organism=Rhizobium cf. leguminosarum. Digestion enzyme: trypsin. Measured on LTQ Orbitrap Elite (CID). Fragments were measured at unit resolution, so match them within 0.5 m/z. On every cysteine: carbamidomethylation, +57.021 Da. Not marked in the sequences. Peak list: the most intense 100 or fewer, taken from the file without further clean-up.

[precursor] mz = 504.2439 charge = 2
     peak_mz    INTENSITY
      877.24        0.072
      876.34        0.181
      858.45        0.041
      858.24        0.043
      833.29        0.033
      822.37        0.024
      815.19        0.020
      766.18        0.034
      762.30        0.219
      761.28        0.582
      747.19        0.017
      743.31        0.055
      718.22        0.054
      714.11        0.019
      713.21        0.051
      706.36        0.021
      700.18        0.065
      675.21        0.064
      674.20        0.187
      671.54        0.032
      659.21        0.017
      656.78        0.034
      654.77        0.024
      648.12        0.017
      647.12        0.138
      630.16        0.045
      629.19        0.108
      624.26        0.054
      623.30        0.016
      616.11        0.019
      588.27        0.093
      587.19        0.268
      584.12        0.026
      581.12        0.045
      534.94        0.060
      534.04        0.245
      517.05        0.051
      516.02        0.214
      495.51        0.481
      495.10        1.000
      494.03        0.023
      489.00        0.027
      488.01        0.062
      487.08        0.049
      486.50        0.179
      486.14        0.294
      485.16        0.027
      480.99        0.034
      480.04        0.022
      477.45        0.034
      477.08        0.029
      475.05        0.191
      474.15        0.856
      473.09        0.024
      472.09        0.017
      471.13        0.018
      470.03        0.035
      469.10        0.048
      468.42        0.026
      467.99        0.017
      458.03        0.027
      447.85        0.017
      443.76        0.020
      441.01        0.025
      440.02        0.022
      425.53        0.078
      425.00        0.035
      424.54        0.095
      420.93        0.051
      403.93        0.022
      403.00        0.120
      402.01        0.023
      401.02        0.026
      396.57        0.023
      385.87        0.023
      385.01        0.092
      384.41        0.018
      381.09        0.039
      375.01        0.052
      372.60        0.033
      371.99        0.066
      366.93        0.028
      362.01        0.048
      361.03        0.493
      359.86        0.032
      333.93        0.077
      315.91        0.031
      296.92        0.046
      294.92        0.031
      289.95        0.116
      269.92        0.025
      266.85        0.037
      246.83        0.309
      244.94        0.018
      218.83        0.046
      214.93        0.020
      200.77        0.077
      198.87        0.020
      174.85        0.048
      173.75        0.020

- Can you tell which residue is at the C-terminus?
  R = arginine.

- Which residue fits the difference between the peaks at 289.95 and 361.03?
  The separation is 71.08, consistent with alanine (A) at residue mass 71.04.

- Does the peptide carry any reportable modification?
  None to report.

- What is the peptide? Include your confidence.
  MDSSIIADR (prob. 99%)

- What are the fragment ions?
  a2 218.83, b2 246.83, y2 289.95, b3-H2O 315.91, b3 333.93, y3 361.03, y3 iso1 362.01, b4-H2O 403.00, b4-H2O iso1 403.93, b4 420.93, y4 474.15, y4 iso1 475.05, precursor-H2O^2 495.10, b5-H2O 516.02, b5-H2O iso1 517.05, b5 534.04, b5 iso1 534.94, y5 587.19, y5 iso1 588.27, b6-H2O 629.19, b6-H2O iso1 630.16, b6 647.12, b6 iso1 648.12, y6 674.20, y6 iso1 675.21, b7-H2O 700.18, b7 718.22, y7-H2O 743.31, y7 761.28, y7 iso1 762.30, b8-H2O 815.19, b8 833.29, y8-H2O 858.24, y8 876.34, y8 iso1 877.24

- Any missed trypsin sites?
  Zero.